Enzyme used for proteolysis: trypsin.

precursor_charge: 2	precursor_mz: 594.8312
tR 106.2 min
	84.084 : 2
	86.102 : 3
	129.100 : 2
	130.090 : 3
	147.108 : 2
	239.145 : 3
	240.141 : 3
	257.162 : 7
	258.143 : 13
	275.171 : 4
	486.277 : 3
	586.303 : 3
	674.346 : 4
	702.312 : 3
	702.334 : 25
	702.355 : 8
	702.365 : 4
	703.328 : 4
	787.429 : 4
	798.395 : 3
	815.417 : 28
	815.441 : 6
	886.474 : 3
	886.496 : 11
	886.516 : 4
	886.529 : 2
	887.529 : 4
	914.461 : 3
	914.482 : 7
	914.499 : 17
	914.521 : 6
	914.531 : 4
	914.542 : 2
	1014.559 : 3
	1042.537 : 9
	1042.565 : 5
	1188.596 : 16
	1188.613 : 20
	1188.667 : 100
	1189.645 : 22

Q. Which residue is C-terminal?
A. K = lysine.

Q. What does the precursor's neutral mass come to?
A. 1187.648 Da, obtained as 2 × (m/z − 1.00728).

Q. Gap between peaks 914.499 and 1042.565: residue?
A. For a gap of 128.066, the match is glutamine (Q), with residue mass 128.059.

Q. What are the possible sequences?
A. {"RVTESELVQK": "99%"}

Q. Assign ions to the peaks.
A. {"y2 +QK": 275.171, "b4": 486.277, "b6 +SE": 702.334, "b7 +L": 815.417, "b8 +V": 914.499, "b9 +Q": 1042.565, "y2-H2O": 257.162, "y2-NH3": 258.143, "y9-H2O": 1014.559, "b7-NH3": 798.395, "a6": 674.346, "a7": 787.429, "a8": 886.496, "p": 1188.667}

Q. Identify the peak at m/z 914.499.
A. That's b8 at m/z 914.499, in other words the first 8 residues (RVTESELV), charge 1+.

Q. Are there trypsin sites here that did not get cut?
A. 1 found, after R1.

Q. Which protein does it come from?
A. CDP-diacylglycerol pyrophosphatase (cdh, Q48248, Helicobacter pylori), residues 174 to 183.